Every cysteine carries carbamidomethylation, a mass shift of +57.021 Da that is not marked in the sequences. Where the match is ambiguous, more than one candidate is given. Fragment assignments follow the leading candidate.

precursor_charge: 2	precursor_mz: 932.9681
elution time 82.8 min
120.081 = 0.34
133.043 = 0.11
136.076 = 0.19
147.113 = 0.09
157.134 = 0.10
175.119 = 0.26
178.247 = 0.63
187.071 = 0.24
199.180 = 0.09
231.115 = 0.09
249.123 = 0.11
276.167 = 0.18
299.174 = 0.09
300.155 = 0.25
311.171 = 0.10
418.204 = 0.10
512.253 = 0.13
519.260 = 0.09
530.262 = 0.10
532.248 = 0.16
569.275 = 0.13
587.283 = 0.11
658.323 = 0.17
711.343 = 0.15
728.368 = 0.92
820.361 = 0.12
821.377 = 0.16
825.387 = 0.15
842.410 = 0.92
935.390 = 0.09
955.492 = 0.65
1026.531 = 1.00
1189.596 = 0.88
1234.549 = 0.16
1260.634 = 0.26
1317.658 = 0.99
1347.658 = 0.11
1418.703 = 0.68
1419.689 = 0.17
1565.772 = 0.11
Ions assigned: 175.12 y1 +R | 418.20 y3 +NE | 532.25 y4 +N | 728.37 y6 +PV | 842.41 y7 +N | 955.49 y8 +I | 1026.53 y9 +A | 1189.60 y10 +Y | 1260.63 y11 +A | 1317.66 y12 +G | 1418.70 y13 +T | 1565.77 y14 +F | 187.07 b2 +EG | 300.16 b3 +L | 711.34 y6-NH3 | 825.39 y7-NH3 | 530.26 b5-H2O | 587.28 b6-H2O | 658.32 b7-H2O | 821.38 b8-H2O | 231.12 int FT-H2O | 249.12 int FT | 311.17 int NPV | 120.08 immonium F | 136.08 immonium Y
Hits:
1) EGLFTGAYAINPVNNER (0.99)
PTMs: none
Elemental formula: C82H125N23O27
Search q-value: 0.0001
Measured neutral mass: 1863.922 Da
Order not shown by the fragments: E1-G2, P12-V13, N15-E16

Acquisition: Sample origin: Moorella thermoacetica ATCC 39073. Proteolysis was carried out with trypsin. Spectra were acquired by HCD fragmentation; the instrument was Orbitrap Fusion Lumos.